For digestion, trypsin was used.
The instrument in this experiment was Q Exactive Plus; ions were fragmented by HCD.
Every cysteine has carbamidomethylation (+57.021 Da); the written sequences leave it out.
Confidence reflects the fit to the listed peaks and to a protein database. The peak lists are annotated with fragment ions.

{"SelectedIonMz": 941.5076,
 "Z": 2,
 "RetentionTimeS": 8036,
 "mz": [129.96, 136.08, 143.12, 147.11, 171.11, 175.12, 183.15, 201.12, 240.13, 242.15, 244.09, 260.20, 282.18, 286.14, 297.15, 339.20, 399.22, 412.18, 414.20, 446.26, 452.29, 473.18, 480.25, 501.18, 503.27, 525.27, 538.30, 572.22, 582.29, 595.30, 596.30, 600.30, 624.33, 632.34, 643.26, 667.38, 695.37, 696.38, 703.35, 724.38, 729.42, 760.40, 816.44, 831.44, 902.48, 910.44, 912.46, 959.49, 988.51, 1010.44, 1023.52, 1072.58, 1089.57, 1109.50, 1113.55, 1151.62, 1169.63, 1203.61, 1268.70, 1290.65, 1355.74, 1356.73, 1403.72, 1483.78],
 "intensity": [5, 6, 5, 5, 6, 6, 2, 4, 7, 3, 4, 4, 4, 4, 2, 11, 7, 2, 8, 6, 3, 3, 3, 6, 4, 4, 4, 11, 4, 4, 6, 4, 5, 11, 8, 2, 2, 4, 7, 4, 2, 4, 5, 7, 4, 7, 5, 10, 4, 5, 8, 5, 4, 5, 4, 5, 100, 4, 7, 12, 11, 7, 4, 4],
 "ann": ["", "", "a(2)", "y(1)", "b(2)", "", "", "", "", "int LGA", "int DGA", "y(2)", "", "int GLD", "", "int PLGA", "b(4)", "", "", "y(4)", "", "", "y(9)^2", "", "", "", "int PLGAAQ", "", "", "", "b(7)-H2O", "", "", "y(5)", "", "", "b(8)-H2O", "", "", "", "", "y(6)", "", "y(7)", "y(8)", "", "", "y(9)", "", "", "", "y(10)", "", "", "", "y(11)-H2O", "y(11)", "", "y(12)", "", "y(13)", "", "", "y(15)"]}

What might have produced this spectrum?
LGLDGASVPLGAAQWGELK 0.99